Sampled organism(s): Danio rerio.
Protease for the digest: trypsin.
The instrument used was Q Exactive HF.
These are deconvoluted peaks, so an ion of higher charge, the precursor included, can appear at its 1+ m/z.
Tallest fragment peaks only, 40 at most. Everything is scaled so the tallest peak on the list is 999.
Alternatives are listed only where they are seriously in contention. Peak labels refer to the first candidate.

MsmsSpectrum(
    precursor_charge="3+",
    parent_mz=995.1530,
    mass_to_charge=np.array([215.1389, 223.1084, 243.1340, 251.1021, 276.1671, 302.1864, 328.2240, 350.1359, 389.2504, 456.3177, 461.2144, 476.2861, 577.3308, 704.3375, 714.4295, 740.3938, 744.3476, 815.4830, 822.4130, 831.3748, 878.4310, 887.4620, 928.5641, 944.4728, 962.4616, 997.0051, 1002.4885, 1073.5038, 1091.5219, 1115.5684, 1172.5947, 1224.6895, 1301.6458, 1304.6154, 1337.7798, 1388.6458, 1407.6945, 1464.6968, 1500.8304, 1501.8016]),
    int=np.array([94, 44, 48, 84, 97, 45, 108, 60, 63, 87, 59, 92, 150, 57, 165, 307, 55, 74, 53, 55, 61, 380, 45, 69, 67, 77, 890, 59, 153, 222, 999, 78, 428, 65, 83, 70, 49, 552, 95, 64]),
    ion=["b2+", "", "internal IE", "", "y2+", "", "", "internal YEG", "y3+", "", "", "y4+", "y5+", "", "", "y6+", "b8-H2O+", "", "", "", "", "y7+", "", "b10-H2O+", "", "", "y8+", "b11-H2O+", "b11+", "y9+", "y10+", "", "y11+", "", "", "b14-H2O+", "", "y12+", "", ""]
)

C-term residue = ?
The residue is arginine (R).

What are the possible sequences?
TLSSSSQASIEIDSLYEGIDFYTSITR (high, 99%)

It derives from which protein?
Heat shock cognate 71 kDa protein (hsp70.3, Q6PH56), residues 275 to 301; it is shared, with other genes numbering 2.

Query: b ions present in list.
b2 and b11.

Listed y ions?
y2, y3, y4, y5, y6, y7, y8, y9, y10, y11 and y12.

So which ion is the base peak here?
m/z 1172.5947 = y10+; the last 10 residues (GIDFYTSITR), charge 1+.